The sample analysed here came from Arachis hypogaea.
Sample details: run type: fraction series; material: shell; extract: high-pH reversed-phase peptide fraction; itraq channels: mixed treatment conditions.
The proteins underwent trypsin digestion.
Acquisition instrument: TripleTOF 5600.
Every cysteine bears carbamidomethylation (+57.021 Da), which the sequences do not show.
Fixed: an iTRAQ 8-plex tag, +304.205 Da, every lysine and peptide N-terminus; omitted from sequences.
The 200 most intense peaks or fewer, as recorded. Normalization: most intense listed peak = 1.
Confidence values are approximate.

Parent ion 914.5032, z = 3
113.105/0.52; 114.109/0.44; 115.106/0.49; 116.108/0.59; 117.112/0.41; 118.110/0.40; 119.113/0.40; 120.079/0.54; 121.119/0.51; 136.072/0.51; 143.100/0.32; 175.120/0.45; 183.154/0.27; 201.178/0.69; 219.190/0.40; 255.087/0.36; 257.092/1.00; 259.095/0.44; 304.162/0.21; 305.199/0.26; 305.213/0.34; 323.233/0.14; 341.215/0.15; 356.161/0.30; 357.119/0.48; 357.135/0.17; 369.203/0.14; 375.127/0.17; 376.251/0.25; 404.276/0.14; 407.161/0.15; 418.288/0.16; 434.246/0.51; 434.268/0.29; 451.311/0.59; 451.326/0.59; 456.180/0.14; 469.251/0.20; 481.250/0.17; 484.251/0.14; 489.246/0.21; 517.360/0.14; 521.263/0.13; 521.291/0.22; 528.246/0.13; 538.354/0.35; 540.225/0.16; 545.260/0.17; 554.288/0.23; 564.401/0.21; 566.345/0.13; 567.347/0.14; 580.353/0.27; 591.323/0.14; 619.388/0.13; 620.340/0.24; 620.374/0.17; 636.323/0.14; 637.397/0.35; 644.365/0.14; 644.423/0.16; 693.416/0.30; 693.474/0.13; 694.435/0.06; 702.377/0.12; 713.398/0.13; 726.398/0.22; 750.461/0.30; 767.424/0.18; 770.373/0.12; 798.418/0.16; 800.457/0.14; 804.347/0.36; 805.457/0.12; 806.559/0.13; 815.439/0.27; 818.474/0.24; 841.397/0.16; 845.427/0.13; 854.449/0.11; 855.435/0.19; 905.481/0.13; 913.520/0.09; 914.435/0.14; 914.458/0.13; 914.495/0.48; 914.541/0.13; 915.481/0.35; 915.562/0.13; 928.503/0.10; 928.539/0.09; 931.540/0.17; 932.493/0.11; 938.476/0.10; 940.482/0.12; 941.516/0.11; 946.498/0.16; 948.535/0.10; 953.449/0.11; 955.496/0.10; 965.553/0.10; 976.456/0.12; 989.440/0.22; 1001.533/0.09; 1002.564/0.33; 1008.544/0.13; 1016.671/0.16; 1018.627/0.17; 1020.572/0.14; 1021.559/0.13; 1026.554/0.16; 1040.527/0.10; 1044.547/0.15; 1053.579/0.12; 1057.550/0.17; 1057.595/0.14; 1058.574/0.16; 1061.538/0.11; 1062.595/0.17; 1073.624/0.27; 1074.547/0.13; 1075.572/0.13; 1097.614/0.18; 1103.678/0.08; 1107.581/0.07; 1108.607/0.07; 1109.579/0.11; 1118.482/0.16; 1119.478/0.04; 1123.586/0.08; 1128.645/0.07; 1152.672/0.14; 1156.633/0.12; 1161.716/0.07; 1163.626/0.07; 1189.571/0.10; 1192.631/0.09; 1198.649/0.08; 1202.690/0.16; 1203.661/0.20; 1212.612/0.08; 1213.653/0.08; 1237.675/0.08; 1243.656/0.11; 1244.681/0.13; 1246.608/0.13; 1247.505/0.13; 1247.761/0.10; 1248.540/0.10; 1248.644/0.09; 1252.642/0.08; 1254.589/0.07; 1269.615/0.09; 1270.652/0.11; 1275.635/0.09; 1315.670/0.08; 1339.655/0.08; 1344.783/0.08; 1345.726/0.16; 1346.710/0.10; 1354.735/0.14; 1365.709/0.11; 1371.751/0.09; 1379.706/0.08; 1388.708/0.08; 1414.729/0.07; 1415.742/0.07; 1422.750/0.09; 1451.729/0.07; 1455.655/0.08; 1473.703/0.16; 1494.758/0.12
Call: EPISSLAAEYESGSPILLEK (high)
Modifications: only the fixed ones
Theoretical neutral mass: 2740.4996 Da
Precursor mass error: -4.3 ppm
Backbone bonds with an ion: 10 of 19
Residues the ladder does not order: P2-L6, E9-Y10, S12-G13, P15-L18
Annotated peaks: 113.105: reporter ion, 114.109: reporter ion, 115.106: reporter ion, 116.108: reporter ion, 117.112: reporter ion, 118.110: reporter ion, 119.113: reporter ion, 121.119: reporter ion, 305.213: intact tag, 434.246: b1, 451.311: y1, 580.353: y2, 713.398: b4-H2O, 800.457: b5-H2O, 914.495: prec 3+, 931.540: b6, 1002.564: b7, 1016.671: y6, 1073.624: b8, 1097.614: y18-NH3 2+, 1103.678: y7, 1247.761: y9, 1365.709: b10, 1494.758: b11